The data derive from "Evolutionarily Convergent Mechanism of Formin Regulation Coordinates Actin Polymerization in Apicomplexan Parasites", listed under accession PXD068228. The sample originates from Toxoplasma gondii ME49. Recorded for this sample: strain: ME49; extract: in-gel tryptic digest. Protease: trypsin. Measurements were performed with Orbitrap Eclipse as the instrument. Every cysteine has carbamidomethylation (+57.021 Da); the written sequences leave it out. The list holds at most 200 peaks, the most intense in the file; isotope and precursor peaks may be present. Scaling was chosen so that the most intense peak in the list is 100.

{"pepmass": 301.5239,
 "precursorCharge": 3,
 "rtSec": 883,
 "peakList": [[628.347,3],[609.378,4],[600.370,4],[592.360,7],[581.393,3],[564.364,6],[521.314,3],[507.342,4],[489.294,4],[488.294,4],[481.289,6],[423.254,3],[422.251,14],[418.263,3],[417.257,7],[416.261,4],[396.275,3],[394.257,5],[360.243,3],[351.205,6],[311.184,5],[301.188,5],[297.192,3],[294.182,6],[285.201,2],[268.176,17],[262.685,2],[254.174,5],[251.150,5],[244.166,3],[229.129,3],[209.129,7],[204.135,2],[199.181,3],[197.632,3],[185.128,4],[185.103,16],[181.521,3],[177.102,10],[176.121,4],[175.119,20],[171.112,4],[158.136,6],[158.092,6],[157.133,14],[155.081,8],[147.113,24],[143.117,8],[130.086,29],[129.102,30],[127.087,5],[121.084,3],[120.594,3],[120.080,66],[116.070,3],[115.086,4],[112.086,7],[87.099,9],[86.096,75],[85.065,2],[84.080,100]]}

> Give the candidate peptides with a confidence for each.
KRPGLGFK (secure)

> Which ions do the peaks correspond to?
147.11 y1+, 294.18 y2+, 351.21 y3+, 521.31 y5+, 285.20 b2+, 609.38 b6+, 129.10 y1-H2O+, 130.09 y1-NH3+, 268.18 b2-NH3+, 422.25 b4-NH3+, 592.36 b6-NH3+, 581.39 a6+, 127.09 PG-CO internal, 143.12 GL-CO internal, 155.08 PG internal, 171.11 GL internal, 311.18 RPG internal, 84.08 immonium K-NH3, 86.10 immonium L/I, 112.09 immonium R-NH3, 120.08 immonium F, 87.10 immonium L/I M+1, 121.08 immonium F M+1, 423.25 b4-NH3+ M+1

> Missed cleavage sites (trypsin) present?
1, after K1.

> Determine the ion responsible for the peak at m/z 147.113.
You are looking at y1+ at m/z 147.113, which corresponds to the last residue (K), charge 1+.

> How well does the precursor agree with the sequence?
Calc. m/z 301.5239, error +0.1 ppm.